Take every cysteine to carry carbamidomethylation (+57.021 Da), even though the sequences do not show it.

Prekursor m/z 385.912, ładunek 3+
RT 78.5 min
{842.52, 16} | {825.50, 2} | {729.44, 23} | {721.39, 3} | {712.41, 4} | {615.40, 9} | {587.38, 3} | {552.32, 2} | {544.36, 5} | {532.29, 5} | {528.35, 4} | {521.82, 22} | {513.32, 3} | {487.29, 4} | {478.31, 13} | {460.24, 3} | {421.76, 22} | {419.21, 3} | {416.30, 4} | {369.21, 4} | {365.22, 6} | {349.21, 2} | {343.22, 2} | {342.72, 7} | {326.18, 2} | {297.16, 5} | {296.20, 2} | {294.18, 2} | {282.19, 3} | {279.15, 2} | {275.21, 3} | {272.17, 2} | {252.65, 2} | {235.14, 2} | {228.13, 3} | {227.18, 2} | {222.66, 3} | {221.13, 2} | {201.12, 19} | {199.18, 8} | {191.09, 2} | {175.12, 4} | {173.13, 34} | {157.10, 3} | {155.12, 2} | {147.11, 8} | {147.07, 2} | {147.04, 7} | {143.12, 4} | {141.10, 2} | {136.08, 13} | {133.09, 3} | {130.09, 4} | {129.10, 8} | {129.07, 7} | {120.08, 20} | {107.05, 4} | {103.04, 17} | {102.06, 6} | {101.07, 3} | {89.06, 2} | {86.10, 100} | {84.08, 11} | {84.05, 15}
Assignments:
84.05: imm. Q-NH3
84.08: imm. K-NH3
86.10: imm. L/I
101.07: imm. Q
129.10: y1-H2O
130.09: y1-NH3
147.11: y1
173.13: a2
199.18: internal IL-CO
201.12: b2
227.18: internal IL
228.13: internal LN
296.20: b3-H2O
365.22: y6^2
416.30: y3
421.76: y7^2
478.31: y8^2
521.82: y9^2
544.36: y4
615.40: y5
712.41: y6-NH3
729.44: y6
825.50: y7-NH3
842.52: y7
Plausible peptides: {"LSILNAQLRK": "99%"}
Modifications: none; Molecular formula: C51H94N16O14; Matched intensity: 66%; Bonds covered: 8 of 9; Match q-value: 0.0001; From protein: Cell division control protein 48 (CDC48, P25694); Taxon: Saccharomyces cerevisiae; Order taken from the database: L8-R9

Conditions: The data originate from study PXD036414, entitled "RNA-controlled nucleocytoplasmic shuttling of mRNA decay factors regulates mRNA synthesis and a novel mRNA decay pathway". The sample under study is from Saccharomyces cerevisiae. Recorded for this sample: treatment: anti-FLAG pull-down (bait Xrn1-FLAG); extract: SDS-PAGE in-gel tryptic digest. Digestion of the proteins employed trypsin. Setup: Q Exactive, HCD.